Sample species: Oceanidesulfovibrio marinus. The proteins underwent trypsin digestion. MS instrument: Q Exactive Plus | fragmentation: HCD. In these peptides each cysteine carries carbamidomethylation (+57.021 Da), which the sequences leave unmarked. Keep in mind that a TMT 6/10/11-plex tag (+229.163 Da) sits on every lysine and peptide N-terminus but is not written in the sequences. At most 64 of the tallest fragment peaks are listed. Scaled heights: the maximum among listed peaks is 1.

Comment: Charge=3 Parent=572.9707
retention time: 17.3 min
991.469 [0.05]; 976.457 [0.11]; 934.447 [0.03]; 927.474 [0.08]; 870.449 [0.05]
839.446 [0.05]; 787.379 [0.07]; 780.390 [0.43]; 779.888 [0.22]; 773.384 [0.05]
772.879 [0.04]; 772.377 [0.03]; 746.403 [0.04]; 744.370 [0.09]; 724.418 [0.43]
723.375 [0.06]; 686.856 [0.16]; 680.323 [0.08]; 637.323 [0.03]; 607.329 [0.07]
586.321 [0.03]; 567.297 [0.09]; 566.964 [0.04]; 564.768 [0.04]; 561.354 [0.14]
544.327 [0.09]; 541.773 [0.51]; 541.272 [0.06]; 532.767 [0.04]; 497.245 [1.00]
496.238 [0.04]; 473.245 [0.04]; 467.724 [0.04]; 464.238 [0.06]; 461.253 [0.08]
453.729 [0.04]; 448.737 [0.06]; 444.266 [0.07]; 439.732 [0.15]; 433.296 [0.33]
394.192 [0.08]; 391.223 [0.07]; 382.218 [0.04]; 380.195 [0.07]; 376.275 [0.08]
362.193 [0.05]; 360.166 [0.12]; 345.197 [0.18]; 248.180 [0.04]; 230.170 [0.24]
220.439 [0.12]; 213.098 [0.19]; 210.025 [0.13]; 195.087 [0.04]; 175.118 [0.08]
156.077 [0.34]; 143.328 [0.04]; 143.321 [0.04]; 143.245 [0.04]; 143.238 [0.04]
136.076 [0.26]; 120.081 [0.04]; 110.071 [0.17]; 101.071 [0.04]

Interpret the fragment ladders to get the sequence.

For the precursor at m/z 572.9707 in charge state 3+, the neutral mass is 1715.890 Da.

y series from the C-terminal end, starting value H2O + H+ (19.018):
y1 376.275: +357.257 = K(+229.16)
y2 433.296: +57.021 = G
y3 561.354: +128.058 = Q
y4 724.418: +163.064 = Y
y5 839.446: +115.028 = D
From the last y ion up to MH+: 877.45 = a stretch that the mass alone does not identify

The b series is read from the N-terminus and starts from a proton (1.007):
b1 345.197: +344.190 = D with the terminal +229.16
b2 444.266: +99.069 = V
b3 607.329: +163.063 = Y

From b 607.329, y 839.446 and the neutral mass: 271.13 = a gap (could be D + R, in either order)

Combined: DVY[271.13]DYQGK. These steps give only the mass of each gap.

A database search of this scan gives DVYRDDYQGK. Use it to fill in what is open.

- RD: calculated 271.128, observed 271.13
Its calculated mass is 1715.888 Da, and the precursor gives 1715.890.

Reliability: secure
Assigned peaks:
101.07 → Imm-Q
136.08 → Imm-Y
230.17 → tag ion
345.20 → b1
376.28 → y1
382.22 → b4^2
433.30 → y2
439.73 → b5^2
444.27 → b2
497.25 → b6^2
544.33 → y3-17
561.35 → y3
566.96 → parent-18^3
567.30 → parent-17^3
607.33 → b3
637.32 → y8^2
686.86 → y9^2
724.42 → y4
746.40 → b4-17
839.45 → y5
976.46 → b6-17